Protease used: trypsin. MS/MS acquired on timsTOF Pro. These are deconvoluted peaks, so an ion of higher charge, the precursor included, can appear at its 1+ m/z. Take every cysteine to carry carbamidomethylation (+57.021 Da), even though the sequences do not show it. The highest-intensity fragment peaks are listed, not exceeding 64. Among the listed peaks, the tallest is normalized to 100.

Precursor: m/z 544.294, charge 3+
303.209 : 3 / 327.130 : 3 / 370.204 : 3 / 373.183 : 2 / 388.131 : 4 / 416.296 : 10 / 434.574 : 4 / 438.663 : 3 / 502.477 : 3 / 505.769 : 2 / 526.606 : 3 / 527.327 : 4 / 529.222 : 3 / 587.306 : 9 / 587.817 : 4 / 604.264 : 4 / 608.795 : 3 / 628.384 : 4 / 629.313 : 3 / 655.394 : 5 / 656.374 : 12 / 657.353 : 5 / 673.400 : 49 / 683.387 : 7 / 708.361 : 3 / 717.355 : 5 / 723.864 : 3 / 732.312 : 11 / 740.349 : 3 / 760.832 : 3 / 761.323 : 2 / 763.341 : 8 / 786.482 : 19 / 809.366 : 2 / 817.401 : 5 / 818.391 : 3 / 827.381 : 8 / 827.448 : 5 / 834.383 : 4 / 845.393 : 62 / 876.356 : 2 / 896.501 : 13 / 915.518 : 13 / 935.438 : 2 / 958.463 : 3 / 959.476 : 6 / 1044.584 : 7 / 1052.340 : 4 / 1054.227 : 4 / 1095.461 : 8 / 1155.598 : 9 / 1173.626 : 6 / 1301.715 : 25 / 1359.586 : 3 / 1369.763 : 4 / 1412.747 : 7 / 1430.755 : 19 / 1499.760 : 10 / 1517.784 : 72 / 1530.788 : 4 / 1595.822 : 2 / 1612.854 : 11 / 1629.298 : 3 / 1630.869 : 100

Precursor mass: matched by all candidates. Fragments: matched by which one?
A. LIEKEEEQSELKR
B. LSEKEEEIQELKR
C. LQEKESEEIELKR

Candidate B, LSEKEEEIQELKR. Compare the matched b and y ions: 3 for A, 13 for B and 3 for C.

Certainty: very strong, 99%
Annotation:
| m/z | ion |
|---|---|
| 303.21 | y_2 |
| 416.30 | y_3 |
| 673.40 | y_5 |
| 786.48 | y_6 |
| 915.52 | y_7 |
| 1044.58 | y_8 |
| 1173.63 | y_9 |
| 1301.72 | y_10 |
| 434.57 | y_10+++ |
| 1430.76 | y_11 |
| 1517.78 | y_12 |
| 587.31 | b_5 |
| 845.39 | b_7 |
| 958.46 | b_8 |
| 527.33 | y_4-H2O |
| 655.39 | y_5-H2O |
| 656.37 | y_5-NH3 |
| 1155.60 | y_9-H2O |
| 1412.75 | y_11-H2O |
| 1499.76 | y_12-H2O |
| 827.38 | b_7-H2O |
| 817.40 | a_7 |
| 1630.87 | precursor |